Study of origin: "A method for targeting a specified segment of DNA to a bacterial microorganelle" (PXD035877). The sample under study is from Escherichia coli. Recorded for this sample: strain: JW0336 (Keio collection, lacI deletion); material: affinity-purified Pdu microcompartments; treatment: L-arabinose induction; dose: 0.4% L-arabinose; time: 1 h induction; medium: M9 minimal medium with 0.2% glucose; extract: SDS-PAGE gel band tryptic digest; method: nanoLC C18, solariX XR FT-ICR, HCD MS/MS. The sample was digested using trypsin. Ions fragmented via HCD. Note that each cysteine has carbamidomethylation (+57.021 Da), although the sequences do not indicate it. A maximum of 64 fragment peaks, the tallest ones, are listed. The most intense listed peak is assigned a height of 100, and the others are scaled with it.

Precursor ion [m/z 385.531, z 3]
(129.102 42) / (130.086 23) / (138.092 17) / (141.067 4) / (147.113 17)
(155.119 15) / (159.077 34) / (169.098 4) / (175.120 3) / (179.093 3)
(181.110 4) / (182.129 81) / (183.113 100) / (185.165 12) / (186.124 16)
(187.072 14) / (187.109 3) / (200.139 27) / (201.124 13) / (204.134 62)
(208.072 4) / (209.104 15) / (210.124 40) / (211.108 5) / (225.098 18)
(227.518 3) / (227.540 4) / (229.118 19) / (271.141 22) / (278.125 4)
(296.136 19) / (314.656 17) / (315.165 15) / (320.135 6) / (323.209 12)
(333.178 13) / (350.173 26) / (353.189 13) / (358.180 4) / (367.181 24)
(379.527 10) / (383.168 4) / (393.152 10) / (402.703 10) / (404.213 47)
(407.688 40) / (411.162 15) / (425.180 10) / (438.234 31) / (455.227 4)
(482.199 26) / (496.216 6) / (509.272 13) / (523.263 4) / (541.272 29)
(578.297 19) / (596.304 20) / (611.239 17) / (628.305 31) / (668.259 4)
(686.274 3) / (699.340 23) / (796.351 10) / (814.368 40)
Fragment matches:
129.102 → y(1)-H2O
130.086 → y(1)-NH3
141.067 → int AS-H2O
147.113 → y(1)
159.077 → int AS
181.110 → int HA-CO
186.124 → y(2)-H2O
187.072 → int DA
187.109 → y(2)-NH3
200.139 → a(2)
201.124 → int ID-CO
204.134 → y(2)
209.104 → int HA
210.124 → b(2)-H2O
211.108 → b(2)-NH3
225.098 → int SH
229.118 → int ID
271.141 → y(5)++
278.125 → int ASH-H2O
296.136 → int ASH
314.656 → y(6)++
315.165 → y(3)-H2O
323.209 → b(3)-H2O
333.178 → y(3)
350.173 → y(7)++
367.181 → b(7)-H2O++
379.527 → prec-H2O+++
402.703 → b(8)-H2O++
404.213 → y(4)
407.688 → y(8)++
411.162 → int DASH
425.180 → int SHAE
438.234 → b(4)-H2O
455.227 → y(9)-H2O++
509.272 → b(5)-H2O
523.263 → y(5)-H2O
541.272 → y(5)
596.304 → b(6)-H2O
628.305 → y(6)
699.340 → y(7)
796.351 → y(8)-H2O
814.368 → y(8)
Rank 1: QVIDASHAEGK
How sure: 0.99
PTMs: none
Formula: C48H79N15O18
Matched intensity: 70%
Bonds covered: 8 of 10
Taxon: Escherichia coli
Observed mass: 1153.571 Da